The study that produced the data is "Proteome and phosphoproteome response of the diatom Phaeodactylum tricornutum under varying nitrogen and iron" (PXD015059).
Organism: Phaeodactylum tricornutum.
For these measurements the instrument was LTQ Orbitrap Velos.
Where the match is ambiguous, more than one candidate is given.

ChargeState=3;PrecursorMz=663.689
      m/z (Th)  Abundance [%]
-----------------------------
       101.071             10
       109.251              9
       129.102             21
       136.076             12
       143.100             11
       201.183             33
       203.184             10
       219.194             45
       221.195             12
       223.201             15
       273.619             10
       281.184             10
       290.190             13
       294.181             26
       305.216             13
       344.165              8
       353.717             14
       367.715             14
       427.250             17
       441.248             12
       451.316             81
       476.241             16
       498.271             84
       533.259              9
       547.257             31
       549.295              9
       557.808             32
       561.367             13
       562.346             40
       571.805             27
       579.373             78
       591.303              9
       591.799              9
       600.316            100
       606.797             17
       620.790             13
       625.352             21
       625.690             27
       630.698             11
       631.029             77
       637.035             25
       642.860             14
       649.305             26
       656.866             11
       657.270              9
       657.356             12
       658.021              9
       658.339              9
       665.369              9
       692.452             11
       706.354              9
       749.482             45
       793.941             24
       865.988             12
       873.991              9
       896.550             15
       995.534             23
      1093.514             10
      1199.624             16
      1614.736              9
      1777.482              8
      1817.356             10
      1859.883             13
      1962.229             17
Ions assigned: 451.316: y1 +K(+304.21), 579.373: y2 +Q, 290.190: y2(2+), 692.452: y3 +I, 749.482: y4 +G, 896.550: y5 +F, 1093.514: b6, 547.257: b6(2+), 620.790: b7(2+) +F, 649.305: b8(2+) +G, 561.367: y2-H2O, 562.346: y2-NH3, 294.181: b3-H3PO4(2+), 367.715: b4-H3PO4(2+), 441.248: b5-H3PO4(2+), 995.534: b6-H3PO4, 498.271: b6-H3PO4(2+), 571.805: b7-H3PO4(2+), 1199.624: b8-H3PO4, 600.316: b8-H3PO4(2+), 656.866: b9-H3PO4(2+), 631.029: p-H3PO4(3+), 658.021: p-NH3(3+), 101.071: imm(Q), 305.216: intact tag
First choice: (+304.21)-RGS(+79.97)FFNFGIQK(+304.21)
ID confidence: confident
Could also be: none in contention
Mods: an iTRAQ 8-plex tag on the N-terminus, phosphorylation on S3 and an iTRAQ 8-plex tag on K11
Theoretical neutral mass: 1988.0495 Da
Explained intensity: 58%
Backbone bonds with an ion: 5 of 10
Precursor neutral mass: 1988.045 Da